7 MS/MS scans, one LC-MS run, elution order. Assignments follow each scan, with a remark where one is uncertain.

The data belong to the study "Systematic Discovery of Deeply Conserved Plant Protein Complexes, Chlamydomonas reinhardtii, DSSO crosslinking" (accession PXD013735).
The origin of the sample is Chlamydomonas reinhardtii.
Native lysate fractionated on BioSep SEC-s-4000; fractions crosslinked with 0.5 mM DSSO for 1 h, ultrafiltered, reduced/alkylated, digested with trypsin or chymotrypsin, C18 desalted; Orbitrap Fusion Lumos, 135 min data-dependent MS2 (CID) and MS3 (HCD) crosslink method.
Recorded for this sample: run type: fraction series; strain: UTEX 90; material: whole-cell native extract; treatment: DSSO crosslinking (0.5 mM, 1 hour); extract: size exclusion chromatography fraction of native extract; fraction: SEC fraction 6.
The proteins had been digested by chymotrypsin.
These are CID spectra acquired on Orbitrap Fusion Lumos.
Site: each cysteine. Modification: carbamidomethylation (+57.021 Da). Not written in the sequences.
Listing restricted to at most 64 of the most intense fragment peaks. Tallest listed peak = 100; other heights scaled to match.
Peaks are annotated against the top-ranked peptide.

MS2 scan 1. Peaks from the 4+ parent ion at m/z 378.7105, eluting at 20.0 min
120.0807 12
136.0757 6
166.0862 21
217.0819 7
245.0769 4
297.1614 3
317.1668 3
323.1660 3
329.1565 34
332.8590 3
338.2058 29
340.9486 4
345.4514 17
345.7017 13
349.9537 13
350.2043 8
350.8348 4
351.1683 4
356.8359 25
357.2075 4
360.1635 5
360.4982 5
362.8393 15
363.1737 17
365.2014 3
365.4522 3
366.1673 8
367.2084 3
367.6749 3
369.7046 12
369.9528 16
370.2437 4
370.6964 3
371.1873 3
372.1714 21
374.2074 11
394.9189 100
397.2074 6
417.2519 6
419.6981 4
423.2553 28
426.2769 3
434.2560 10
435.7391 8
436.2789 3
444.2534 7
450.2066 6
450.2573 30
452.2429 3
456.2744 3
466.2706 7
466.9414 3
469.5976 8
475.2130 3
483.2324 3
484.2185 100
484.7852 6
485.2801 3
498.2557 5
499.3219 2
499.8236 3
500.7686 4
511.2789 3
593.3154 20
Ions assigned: 120.0807 [Imm-F], 136.0757 [Imm-Y], 217.0819 [a2], 245.0769 [b2], 323.1660 [y5++], 349.9537 [y11++++], 350.2043 [y11++++ 13C], 374.2074 [precursor-H2O++++], 397.2074 [y3], 423.2553 [y10+++], 434.2560 [b7++], 435.7391 [y7++], 444.2534 [b11+++], 466.2706 [y11+++], 498.2557 [y4], 593.3154 [b10-NH3++]
Leading candidate: DELRKPKFTSKY
Est. probability: 99%
Calculated monoisotopic mass: 1510.8144 Da; Bonds covered: 7 of 11; Protein: ATP synthase subunit alpha (atpA, Q96550)

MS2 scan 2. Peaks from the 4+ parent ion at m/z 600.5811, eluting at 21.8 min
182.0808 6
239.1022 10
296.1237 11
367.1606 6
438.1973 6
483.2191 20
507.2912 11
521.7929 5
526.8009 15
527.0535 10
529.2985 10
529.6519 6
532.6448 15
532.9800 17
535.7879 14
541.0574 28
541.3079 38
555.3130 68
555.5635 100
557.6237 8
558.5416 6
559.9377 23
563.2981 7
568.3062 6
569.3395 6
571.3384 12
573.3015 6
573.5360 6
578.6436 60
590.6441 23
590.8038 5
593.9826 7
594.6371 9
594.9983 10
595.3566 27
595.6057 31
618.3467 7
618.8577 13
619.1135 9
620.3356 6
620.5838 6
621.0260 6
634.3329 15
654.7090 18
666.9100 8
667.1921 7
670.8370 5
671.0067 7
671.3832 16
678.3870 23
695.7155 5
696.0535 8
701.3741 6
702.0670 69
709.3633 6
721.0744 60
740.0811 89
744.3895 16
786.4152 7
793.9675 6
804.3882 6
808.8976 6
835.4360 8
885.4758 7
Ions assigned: 182.0808 [y1], 239.1022 [y2], 296.1237 [y3], 367.1606 [y4], 438.1973 [y5], 529.2985 [b5], 532.6448 [b16+++], 532.9800 [b16+++ 13C], 569.3395 [b11-NH3++], 621.0260 [b19+++], 654.7090 [b20+++], 678.3870 [b21+++], 702.0670 [b22+++], 721.0744 [b23+++], 740.0811 [b24+++], 804.3882 [y9]
Leading candidate: SIAKERAAKAKEVAAAPPATAAGGY
Est. probability: 90%
Calculated monoisotopic mass: 2398.2969 Da; Bonds covered: 8 of 24; Protein: Phosphoglycerate dehydrogenase (CHLRE_07g344400v5, A0A2K3DKV5)

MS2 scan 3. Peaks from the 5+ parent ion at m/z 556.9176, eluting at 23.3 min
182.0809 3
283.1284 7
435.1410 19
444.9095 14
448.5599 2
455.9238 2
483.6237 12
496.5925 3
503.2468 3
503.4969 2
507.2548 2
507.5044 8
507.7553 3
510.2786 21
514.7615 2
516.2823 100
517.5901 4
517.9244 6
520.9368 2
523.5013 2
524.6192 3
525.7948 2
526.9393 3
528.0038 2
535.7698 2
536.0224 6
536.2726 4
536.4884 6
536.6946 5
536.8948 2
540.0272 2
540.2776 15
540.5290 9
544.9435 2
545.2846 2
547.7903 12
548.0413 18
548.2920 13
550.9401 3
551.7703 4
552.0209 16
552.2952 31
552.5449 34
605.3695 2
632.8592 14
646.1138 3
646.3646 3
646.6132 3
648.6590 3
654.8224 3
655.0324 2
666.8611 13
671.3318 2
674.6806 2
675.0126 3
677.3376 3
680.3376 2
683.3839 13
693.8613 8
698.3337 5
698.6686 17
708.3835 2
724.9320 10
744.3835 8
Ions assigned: 444.9095 [y12+++], 483.6237 [b15+++], 524.6192 [y15+++], 525.7948 [y9++], 548.2920 [y16+++], 605.3695 [b12++], 666.8611 [y12++], 693.8613 [y13-NH3++], 708.3835 [y21+++], 724.9320 [b15++]
Leading candidate: AKTKTKSPAKPAPAAPANLDTEVAKKF
Est. probability: 60%

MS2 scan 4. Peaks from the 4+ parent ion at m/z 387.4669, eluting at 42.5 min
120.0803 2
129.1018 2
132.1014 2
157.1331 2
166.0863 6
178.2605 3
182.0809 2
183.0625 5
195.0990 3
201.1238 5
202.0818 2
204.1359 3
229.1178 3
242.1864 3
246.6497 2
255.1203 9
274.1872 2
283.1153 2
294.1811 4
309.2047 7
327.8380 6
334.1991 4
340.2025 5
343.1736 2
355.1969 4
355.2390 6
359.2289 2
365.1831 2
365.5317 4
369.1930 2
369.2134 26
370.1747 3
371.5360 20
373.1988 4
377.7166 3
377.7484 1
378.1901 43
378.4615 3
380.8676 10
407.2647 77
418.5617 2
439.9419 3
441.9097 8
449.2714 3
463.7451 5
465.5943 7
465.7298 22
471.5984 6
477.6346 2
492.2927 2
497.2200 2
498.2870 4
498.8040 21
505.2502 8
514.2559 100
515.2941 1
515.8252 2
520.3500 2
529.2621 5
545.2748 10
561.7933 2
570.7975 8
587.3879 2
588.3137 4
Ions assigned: 120.0803 [Imm-F], 166.0863 [y1], 201.1238 [int. DL-CO], 204.1359 [y3++], 229.1178 [int. DL], 242.1864 [int. LK], 294.1811 [y2], 309.2047 [y5++], 340.2025 [y9+++], 343.1736 [b10+++], 380.8676 [b11+++], 407.2647 [y3], 418.5617 [b12+++], 465.7298 [b9++], 505.2502 [b10-H2O++], 514.2559 [b10++], 520.3500 [y4], 529.2621 [b5], 561.7933 [b11-H2O++], 570.7975 [b11++]
Leading candidate: KDLGDSKGEPLLKF
Est. probability: 90%
Calculated monoisotopic mass: 1545.8403 Da; Bonds covered: 6 of 13

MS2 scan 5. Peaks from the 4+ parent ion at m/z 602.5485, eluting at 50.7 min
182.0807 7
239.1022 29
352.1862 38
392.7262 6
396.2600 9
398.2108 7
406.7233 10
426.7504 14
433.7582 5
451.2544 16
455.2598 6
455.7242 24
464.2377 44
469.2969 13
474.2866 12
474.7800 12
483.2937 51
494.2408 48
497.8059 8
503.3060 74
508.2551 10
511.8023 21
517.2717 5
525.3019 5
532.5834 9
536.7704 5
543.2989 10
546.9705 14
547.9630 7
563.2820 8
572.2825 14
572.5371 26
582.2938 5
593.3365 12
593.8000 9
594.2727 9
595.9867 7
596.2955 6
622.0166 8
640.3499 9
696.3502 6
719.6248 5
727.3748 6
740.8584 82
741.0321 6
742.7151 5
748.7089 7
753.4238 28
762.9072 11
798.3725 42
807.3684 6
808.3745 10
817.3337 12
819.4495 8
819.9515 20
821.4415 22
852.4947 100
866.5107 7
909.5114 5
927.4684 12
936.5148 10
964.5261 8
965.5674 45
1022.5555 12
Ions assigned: 398.2108 [b7-NH3++], 406.7233 [b7++], 455.7242 [b8-NH3++], 464.2377 [b8++], 494.2408 [y13+++], 532.5834 [y14+++], 696.3502 [b6-NH3], 740.8584 [y13++], 741.0321 [y20+++], 798.3725 [y14++], 927.4684 [b8]
Leading candidate: WGKVQNVDPESDDGLAVKRM[Oxidation]F
Est. probability: 60%

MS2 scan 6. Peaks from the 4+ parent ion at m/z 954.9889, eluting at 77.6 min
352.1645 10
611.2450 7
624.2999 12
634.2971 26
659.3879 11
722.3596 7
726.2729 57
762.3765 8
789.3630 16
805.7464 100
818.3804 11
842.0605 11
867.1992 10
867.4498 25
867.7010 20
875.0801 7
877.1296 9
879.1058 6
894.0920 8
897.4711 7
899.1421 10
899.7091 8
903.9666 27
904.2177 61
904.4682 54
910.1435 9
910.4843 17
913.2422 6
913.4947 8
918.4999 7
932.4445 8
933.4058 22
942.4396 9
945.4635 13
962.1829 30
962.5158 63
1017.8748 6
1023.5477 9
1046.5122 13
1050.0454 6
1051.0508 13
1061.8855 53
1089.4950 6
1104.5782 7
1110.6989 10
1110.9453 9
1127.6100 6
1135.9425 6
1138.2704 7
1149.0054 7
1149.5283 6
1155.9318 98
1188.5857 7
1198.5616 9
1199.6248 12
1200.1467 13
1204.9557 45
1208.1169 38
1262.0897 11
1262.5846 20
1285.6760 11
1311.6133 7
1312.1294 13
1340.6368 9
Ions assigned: 352.1645 [y2], 624.2999 [b11++], 634.2971 [y5], 722.3596 [b13++], 762.3765 [b14-NH3++], 877.1296 [b25+++], 897.4711 [b16++], 910.1435 [b26+++], 910.4843 [b26+++ 13C], 933.4058 [y8], 962.1829 [b27+++], 962.5158 [b27+++ 13C], 1023.5477 [b29+++], 1051.0508 [b19++], 1061.8855 [b30+++], 1089.4950 [y9], 1155.9318 [b33+++], 1188.5857 [y10], 1204.9557 [b34+++], 1285.6760 [y24++]
Leading candidate: GPVVHRENWGDPVPPRPPILDTGAAVRPSDPGQFW
Est. probability: 90%
Calculated monoisotopic mass: 3815.9285 Da; Bonds covered: 11 of 34; Protein: Mitochondrial NADH:ubiquinone oxidoreductase 23 kDa subunit (CHLRE_14g617826v5, Q6QAY4)

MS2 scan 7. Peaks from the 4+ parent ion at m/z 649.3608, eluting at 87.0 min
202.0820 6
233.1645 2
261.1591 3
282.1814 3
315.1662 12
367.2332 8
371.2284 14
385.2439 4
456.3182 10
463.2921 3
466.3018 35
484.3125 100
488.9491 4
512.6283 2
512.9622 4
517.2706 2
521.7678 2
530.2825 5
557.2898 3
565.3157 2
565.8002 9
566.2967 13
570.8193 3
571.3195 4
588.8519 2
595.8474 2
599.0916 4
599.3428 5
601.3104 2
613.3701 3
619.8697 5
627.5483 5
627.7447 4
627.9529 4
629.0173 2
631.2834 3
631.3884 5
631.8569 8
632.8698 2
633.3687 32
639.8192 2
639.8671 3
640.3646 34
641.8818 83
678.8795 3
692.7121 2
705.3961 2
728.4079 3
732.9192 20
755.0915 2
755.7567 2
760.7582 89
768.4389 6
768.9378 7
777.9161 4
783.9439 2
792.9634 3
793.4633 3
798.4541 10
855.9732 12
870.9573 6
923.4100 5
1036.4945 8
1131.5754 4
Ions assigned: 202.0820 [b2], 282.1814 [int. LPA], 315.1662 [b3], 367.2332 [int. VAPV], 488.9491 [y14+++], 512.6283 [y15+++], 512.9622 [y15+++ 13C], 521.7678 [b10-NH3++], 530.2825 [b10++], 557.2898 [b11-NH3++], 565.8002 [b11++], 570.8193 [y22++++], 599.0916 [y23++++], 599.3428 [y23++++ 13C], 601.3104 [y6], 728.4079 [y21+++], 732.9192 [y14++], 760.7582 [y22+++], 768.4389 [y15++], 768.9378 [y15++ 13C], 798.4541 [b15++]
Leading candidate: SNLPAYRTGVAPVLRGVEIGLAHGF
Est. probability: 90%
Calculated monoisotopic mass: 2593.4129 Da; Bonds covered: 7 of 24; Protein: Photosystem I reaction center subunit XI, chloroplastic (CHLRE_12g486300v5, A8IL32)